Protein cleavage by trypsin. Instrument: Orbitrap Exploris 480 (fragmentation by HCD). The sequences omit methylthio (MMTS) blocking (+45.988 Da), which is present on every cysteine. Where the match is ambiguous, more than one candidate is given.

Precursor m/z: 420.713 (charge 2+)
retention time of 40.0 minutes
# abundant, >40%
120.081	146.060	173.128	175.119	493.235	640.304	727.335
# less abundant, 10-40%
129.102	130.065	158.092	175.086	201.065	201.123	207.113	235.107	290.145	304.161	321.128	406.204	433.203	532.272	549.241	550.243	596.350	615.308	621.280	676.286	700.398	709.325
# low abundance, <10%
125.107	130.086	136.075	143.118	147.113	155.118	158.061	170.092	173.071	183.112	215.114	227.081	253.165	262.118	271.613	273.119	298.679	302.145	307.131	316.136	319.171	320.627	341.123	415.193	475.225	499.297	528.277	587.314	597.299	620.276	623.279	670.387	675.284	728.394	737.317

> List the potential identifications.
LSFSSSGR
Chance of being right: 0.99

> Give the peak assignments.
[(120.081, "F immonium"), (158.092, "y1-NH3"), (173.128, "a2"), (175.119, "y1"), (183.112, "b2-H2O"), (201.123, "b2"), (207.113, "int(SF-CO)"), (215.114, "y2-NH3"), (235.107, "int(SF)"), (302.145, "y3-NH3"), (319.171, "y3"), (406.204, "y4"), (475.225, "y5-H2O"), (493.235, "y5"), (623.279, "y6-NH3"), (640.304, "y6"), (709.325, "y7-H2O"), (727.335, "y7")]
Likely also present: LREESLVEER, 3+, precursor 420.56. Ions: y2 304.161, y3 433.203, b4 528.277, y4 532.272, b5 615.308, b6 728.394